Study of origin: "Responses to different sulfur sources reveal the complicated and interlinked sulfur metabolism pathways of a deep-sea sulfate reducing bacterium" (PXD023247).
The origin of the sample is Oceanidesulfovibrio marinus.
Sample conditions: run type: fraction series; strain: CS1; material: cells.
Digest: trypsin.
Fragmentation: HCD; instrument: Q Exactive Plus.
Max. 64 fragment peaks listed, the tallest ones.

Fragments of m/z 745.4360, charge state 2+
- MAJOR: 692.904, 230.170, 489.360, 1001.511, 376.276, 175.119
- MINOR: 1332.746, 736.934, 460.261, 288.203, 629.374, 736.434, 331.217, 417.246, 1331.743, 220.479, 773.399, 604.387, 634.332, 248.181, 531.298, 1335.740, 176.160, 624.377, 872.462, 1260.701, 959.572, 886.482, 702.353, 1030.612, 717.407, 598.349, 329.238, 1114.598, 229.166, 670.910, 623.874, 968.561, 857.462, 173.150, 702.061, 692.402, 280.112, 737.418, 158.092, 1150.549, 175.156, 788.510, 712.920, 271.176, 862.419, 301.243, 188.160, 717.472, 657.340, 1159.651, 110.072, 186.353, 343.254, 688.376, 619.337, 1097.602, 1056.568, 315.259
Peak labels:
y1 +K(tmt)	376.276
y2 +I	489.360
y3 +D	604.387
y4 +L	717.472
y5 +A	788.510
y7 +GN	959.572
y8 +A	1030.612
y9 +E	1159.651
b1 +(tmt)-T	331.217
b2 +E	460.261
b3 +A	531.298
b6 +GNA	773.399
b7 +L	886.482
b8 +D	1001.511
b9 +I	1114.598
parent-18(2+)	736.434
cleaved tag	230.170
parent-18(2+) iso1	736.934
Possible identities:
1) (tmt)-TEAGNALDIK(tmt)	99%
Theoretical neutral mass: 1488.8554 Da
Mass error: +1.4 ppm
Matched intensity: 43%
Bond coverage: 8 of 9
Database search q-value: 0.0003